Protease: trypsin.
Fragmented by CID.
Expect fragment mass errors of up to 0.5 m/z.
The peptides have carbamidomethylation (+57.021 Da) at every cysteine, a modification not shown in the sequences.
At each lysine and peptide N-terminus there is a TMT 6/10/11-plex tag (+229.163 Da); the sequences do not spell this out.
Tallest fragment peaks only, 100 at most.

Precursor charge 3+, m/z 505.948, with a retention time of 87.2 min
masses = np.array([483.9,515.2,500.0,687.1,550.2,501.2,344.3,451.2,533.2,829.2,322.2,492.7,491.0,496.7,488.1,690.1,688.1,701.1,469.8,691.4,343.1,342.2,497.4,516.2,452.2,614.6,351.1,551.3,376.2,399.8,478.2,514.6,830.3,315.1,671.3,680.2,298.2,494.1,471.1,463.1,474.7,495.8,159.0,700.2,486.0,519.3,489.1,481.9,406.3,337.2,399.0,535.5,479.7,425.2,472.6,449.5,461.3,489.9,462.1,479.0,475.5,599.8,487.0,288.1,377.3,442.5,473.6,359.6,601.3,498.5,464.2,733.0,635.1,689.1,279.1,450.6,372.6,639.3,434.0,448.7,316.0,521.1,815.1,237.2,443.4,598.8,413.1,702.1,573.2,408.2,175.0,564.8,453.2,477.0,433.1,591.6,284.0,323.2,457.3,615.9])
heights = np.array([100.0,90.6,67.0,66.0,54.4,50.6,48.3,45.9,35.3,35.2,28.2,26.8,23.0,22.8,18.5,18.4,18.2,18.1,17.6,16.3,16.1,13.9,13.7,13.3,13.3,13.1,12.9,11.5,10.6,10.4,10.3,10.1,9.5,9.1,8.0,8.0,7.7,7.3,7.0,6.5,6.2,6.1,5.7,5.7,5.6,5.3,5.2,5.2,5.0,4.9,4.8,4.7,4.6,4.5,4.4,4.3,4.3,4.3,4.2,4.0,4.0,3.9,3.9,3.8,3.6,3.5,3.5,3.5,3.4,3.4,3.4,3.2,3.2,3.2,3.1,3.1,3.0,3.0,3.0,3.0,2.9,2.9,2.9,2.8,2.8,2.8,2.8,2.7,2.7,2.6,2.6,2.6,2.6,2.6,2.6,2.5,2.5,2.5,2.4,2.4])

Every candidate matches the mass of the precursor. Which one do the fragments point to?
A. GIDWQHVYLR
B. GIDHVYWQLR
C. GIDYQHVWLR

A, namely GIDWQHVYLR. In terms of matched b and y ions, the counts are 17 for A, 11 for B and 11 for C.

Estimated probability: 0.99
Annotated peaks:
| m/z | ion |
|---|---|
| 483.9 | b_6 2+ |
| 515.2 | b_3 |
| 500.0 | p-H2O 3+ |
| 687.1 | y_5 |
| 550.2 | y_4 |
| 344.3 | y_5 2+ |
| 451.2 | y_3 |
| 533.2 | b_7 2+ |
| 829.2 | b_5 |
| 688.1 | y_5 iso1 |
| 701.1 | b_4 |
| 516.2 | b_3 iso1 |
| 452.2 | y_3 iso1 |
| 614.6 | b_8 2+ |
| 551.3 | y_4 iso1 |
| 830.3 | b_5 iso1 |
| 671.3 | b_9 2+ |
| 159.0 | W immonium |
| 288.1 | y_2 |
| 702.1 | b_4 iso1 |
| 175.0 | y_1 |